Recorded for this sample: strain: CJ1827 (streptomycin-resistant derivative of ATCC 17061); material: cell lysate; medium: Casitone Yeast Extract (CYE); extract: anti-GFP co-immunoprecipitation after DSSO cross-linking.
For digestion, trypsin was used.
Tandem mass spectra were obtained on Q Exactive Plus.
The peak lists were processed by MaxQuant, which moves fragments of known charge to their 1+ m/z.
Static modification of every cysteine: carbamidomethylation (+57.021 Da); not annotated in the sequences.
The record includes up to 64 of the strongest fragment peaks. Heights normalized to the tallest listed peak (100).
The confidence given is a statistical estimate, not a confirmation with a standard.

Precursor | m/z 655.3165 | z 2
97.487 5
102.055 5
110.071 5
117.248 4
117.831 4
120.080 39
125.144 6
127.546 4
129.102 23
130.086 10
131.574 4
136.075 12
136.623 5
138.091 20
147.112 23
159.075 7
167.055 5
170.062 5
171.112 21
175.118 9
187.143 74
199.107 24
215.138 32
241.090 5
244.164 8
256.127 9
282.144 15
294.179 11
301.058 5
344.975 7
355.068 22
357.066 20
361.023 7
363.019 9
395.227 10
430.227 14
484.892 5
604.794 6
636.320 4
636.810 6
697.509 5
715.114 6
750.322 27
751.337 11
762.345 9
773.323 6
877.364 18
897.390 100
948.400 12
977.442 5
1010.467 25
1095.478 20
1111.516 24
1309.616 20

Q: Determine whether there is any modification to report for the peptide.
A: Modifications to report: none.

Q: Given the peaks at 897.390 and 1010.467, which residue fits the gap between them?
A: That is a gap of 113.077, so it matches leucine or isoleucine (L/I) (residue mass 113.084).

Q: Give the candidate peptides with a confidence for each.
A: TPTIFTEESER
P(correct): 99%

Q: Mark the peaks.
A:
102.055,imm(E)
120.080,imm(F)
171.112,a2+
175.118,y1+
199.107,b2+
282.144,b3-H2O+
395.227,b4-H2O+
604.794,y10++
750.322,y6+
897.390,y7+
1010.467,y8+
1111.516,y9+
1309.616,parent+

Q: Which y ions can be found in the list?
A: y1, y6, y7, y8, y9 and y10.